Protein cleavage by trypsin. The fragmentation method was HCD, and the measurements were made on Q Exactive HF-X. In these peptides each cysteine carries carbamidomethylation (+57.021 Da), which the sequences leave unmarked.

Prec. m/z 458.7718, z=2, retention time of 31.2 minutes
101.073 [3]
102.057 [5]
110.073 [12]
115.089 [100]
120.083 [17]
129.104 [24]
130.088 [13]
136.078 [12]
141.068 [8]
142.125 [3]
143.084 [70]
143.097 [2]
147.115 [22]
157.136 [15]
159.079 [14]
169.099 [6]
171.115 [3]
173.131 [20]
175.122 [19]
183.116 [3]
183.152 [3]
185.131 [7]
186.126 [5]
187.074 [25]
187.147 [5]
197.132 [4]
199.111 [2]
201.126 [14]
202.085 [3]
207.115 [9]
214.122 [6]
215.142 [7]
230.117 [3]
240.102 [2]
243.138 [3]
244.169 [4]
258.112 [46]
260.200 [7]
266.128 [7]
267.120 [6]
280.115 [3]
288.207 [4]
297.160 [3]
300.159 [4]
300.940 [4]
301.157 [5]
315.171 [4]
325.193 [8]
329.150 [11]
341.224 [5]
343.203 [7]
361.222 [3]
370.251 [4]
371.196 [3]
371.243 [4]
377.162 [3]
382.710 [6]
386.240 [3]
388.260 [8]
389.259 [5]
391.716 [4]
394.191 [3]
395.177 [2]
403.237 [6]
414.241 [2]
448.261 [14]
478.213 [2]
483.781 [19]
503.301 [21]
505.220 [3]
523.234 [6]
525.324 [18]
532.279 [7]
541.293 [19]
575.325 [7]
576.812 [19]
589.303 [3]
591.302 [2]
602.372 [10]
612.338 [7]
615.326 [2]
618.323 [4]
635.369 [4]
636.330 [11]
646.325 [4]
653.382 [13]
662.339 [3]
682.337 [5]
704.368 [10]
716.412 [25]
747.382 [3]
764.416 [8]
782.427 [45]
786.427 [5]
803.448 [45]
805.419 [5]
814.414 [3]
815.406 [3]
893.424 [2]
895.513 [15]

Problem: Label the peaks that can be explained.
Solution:
ion	m/z
y_7	803.448
y_6	716.412
y_4	503.301
a_2	173.131
y_1	175.122
b_2	201.126
y_5	602.372
y_7-NH3	786.427
y_3	389.259
y_3-H2O	371.243
b_3	315.171
y_2	288.207
b_3-H2O	297.160
b_2-H2O	183.116
b_4	414.241

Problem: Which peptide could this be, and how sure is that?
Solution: ISNVNTLR
Probability: 0.99

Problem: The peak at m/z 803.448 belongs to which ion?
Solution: m/z 803.448, ion y_7, the last 7 residues (SNVNTLR), charge 1+.

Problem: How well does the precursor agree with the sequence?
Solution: Calculated m/z 458.7642 implies an error of +16.6 ppm.

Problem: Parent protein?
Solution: Uncharacterized protein (BTBSAS_70009, A0A1D2K0U4, Brochothrix thermosphacta), residues 13 to 20.